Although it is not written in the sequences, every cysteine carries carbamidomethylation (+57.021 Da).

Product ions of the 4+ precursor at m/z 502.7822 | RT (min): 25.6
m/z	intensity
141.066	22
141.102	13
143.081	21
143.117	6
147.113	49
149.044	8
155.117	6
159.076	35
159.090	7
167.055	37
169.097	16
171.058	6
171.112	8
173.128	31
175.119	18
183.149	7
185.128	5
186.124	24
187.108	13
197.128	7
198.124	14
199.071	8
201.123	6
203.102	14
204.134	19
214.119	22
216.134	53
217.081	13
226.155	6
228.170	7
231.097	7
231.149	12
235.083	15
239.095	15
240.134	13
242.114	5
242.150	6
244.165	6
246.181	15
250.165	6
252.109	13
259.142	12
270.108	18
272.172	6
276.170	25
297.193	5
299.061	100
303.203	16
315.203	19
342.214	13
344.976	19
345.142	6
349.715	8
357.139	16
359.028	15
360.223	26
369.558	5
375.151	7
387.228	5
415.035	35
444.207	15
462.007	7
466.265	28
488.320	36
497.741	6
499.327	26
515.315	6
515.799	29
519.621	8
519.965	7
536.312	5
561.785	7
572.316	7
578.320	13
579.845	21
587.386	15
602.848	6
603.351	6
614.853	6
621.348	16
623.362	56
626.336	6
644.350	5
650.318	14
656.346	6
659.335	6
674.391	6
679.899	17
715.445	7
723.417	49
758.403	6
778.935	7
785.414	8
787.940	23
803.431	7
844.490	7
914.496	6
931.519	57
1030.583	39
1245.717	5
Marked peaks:
147.113,y1
228.170,y2-H2O
246.181,y2
259.142,b2-NH3
276.170,b2
297.193,SKV-H2O internal
315.203,SKV internal
342.214,y3-H2O
345.142,SEQ internal
349.715,y6-NH3++
360.223,y3
375.151,GTES internal
444.207,VSEQ internal
466.265,y8++
488.320,y4
515.799,y9++
578.320,y16+++
579.845,y10++
587.386,y5
614.853,y11-NH3++
623.362,y11++
650.318,b6
679.899,y12++
715.445,y6
723.417,y13++
778.935,y14-H2O++
787.940,y14++
844.490,y7
914.496,y8-NH3
931.519,y8
1030.583,y9
1245.717,y11
Proposed sequence: FKGTESISKVSEQVKNVK [confident, 99%]
Chemical formula: C88H150N24O29
Calculated mass: 2007.1001 Da
Precursor error: -0.2 ppm
Matched intensity: 41%
Cleavages seen: 15 of 17
Protein match: Peptidyl-prolyl cis-trans isomerase FKBP3 (FKBP3, Q00688)
Residues whose order the peaks leave open: F1-K2, G3-T4

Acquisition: The sample comes from Homo sapiens. Experimental condition: clinical group: rheumatoid arthritis; material: CD14+ monocytes; method: LC-MS/MS Q Exactive. Digested with trypsin. Which fragmentation method? HCD.